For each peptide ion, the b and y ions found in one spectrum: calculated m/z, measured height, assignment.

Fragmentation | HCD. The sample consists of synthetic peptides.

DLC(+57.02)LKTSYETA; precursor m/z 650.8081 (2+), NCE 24
191.10 [100] = y2 / 229.12 [22] = b2 / 320.15 [7] = y3 / 389.15 [39] = b3 / 491.24 [2] = b8++ / 502.23 [12] = b4
536.75 [10] = y9++ / 555.76 [17] = b9++ / 606.28 [26] = b10++ / 630.33 [3] = b5 / 671.29 [2] = y6 / 731.38 [7] = b6
799.38 [19] = y7 / 818.41 [12] = b7 / 912.47 [21] = y8 / 981.47 [15] = b8 / 1072.50 [24] = y9 / 1110.51 [62] = b9

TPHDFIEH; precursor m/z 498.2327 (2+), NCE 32
156.08 [99] = y1 / 199.11 [8] = b2 / 285.12 [16] = y2 / 336.17 [3] = b3 / 398.20 [6] = y3 / 399.18 [100] = y6++
447.71 [23] = y7++ / 545.27 [10] = y4 / 598.26 [4] = b5 / 660.30 [29] = y5 / 711.35 [3] = b6 / 797.36 [20] = y6
840.39 [6] = b7

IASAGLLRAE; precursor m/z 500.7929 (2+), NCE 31
148.06 [3] = y1 / 185.13 [47] = b2 / 219.10 [3] = y2 / 272.16 [12] = b3 / 301.19 [3] = y5++ / 343.20 [1] = b4
365.22 [2] = y7++ / 375.20 [8] = y3 / 400.22 [5] = b5 / 408.73 [3] = y8++ / 488.28 [21] = y4 / 513.30 [1] = b6
601.37 [12] = y5 / 658.39 [59] = y6 / 729.43 [23] = y7 / 782.49 [2] = b8 / 816.46 [100] = y8 / 887.49 [34] = y9

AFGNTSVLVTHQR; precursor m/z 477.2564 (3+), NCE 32
175.12 [19] = y1 / 219.11 [31] = b2 / 220.62 [2] = y3++ / 271.15 [13] = y4++ / 303.18 [19] = y2 / 320.68 [3] = y5++
377.22 [19] = y6++ / 426.76 [3] = y7++ / 440.24 [20] = y3 / 470.27 [16] = y8++ / 520.80 [9] = y9++ / 541.28 [84] = y4
577.82 [9] = y10++ / 606.33 [32] = y11++ / 640.35 [79] = y5 / 753.44 [100] = y6 / 852.51 [32] = y7 / 939.54 [26] = y8
1040.58 [9] = y9

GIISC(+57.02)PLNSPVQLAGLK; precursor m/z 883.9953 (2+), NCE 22
147.11 [8] = y1 / 171.11 [6] = b2 / 284.20 [22] = b3 / 317.22 [19] = y3 / 371.23 [17] = b4 / 388.26 [25] = y4
501.34 [8] = y5 / 531.26 [50] = b5 / 618.87 [36] = y12++ / 628.31 [3] = b6 / 629.40 [6] = y6 / 698.88 [42] = y13++
741.40 [8] = b7 / 742.40 [44] = y14++ / 798.94 [33] = y15++ / 825.52 [28] = y8 / 855.44 [11] = b8 / 912.55 [31] = y9
942.47 [8] = b9 / 1026.59 [17] = y10 / 1139.68 [3] = y11 / 1236.73 [100] = y12 / 1379.74 [3] = b13 / 1396.76 [11] = y13
1450.77 [6] = b14 / 1483.79 [11] = y14

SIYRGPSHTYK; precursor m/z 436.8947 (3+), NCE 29
147.11 [5] = y1 / 201.12 [5] = b2 / 274.64 [2] = y4++ / 310.18 [6] = y2 / 411.22 [6] = y3 / 449.73 [2] = b8++
473.25 [3] = y8++ / 500.25 [3] = b9++ / 548.28 [2] = y4 / 554.78 [100] = y9++ / 577.31 [3] = b5 / 581.79 [2] = b10++
611.32 [10] = y10++ / 635.31 [2] = y5 / 761.39 [3] = b7 / 789.39 [2] = y7

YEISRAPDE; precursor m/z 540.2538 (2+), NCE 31
148.06 [10] = y1 / 263.09 [1] = y2 / 293.11 [57] = b2 / 360.14 [11] = y3 / 360.69 [2] = b6++ / 394.20 [3] = y7++
406.20 [2] = b3 / 431.18 [3] = y4 / 466.73 [2] = b8++ / 587.28 [5] = y5 / 649.33 [5] = b5 / 674.31 [47] = y6
720.37 [7] = b6 / 787.39 [100] = y7 / 916.44 [24] = y8 / 932.45 [13] = b8

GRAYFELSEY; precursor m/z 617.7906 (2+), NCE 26
182.08 [65] = y1 / 311.12 [12] = y2 / 362.67 [6] = b6++ / 398.16 [16] = y3 / 419.22 [14] = b7++ / 448.23 [6] = b4
462.73 [8] = b8++ / 511.24 [4] = y4 / 595.30 [13] = b5 / 640.28 [1] = y5 / 724.34 [57] = b6 / 787.35 [1] = y6
837.43 [85] = b7 / 924.46 [65] = b8 / 1053.50 [100] = b9

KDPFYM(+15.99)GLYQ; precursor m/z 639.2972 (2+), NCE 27
147.08 [100] = y1 / 244.13 [15] = b2 / 310.14 [92] = y2 / 341.18 [1] = b3 / 399.68 [4] = b6++ / 428.19 [10] = b7++
480.25 [5] = y4 / 484.73 [12] = b8++ / 488.25 [10] = b4 / 566.26 [9] = b9++ / 627.28 [8] = y5 / 651.31 [15] = b5
790.34 [5] = y6 / 798.35 [13] = b6 / 855.37 [23] = b7 / 968.45 [82] = b8 / 1034.47 [9] = y8 / 1131.52 [54] = b9